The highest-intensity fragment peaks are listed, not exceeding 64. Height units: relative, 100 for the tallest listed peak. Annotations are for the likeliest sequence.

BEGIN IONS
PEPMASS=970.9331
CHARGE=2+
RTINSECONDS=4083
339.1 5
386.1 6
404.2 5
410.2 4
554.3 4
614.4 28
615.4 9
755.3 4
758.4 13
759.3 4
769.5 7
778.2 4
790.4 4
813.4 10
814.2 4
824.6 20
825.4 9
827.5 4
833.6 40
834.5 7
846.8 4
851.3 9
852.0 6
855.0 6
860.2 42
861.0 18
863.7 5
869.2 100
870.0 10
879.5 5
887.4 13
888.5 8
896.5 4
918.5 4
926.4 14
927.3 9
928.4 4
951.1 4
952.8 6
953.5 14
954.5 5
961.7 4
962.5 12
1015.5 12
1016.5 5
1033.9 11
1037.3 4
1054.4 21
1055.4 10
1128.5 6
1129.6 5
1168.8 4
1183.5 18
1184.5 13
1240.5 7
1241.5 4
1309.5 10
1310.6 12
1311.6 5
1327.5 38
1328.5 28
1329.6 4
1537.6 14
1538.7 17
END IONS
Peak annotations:
404.2 → y3+
614.4 → y5+
758.4 → y7+
887.4 → y8+
1015.5 → y9+
1128.5 → y10+
813.4 → b8+
926.4 → b9+
1054.4 → b10+
1183.5 → b11+
1240.5 → b12+
1327.5 → b13+
1537.6 → b15+
833.6 → b16++
869.2 → b17++
386.1 → y3-H2O+
1309.5 → b13-H2O+
1310.6 → b13-NH3+
615.4 → y5+ isotope
759.3 → y7+ isotope
814.2 → b8+ isotope
888.5 → y8+ isotope
927.3 → b9+ isotope
1016.5 → y9+ isotope
1055.4 → b10+ isotope
1129.6 → y10+ isotope
1184.5 → b11+ isotope
1241.5 → b12+ isotope
1311.6 → b13-NH3+ isotope
1328.5 → b13+ isotope
1538.7 → b15+ isotope
Top candidate: C[Carbamidomethyl]GAHSDGQLQEGSPIQAW
Estimated probability: 0.99
Competing matches: -
Mods: carbamidomethylation on C1
Formula: C81H121N25O29S
Monoisotopic mass: 1939.8483 Da
Bonds covered: 9 of 17
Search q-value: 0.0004
Source protein: Polymeric immunoglobulin receptor (PIGR, P01833)
Residues: 325-342
Taxon: Homo sapiens
Stretches of unproven order: C1-Q8, P14-I15

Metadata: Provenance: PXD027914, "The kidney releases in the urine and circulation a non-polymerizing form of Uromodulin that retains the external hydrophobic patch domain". The biological source of the sample is Homo sapiens. The protein sample was treated with chymotrypsin for digestion. Precursors were fragmented using CID. Fragment tolerance: 0.5 m/z.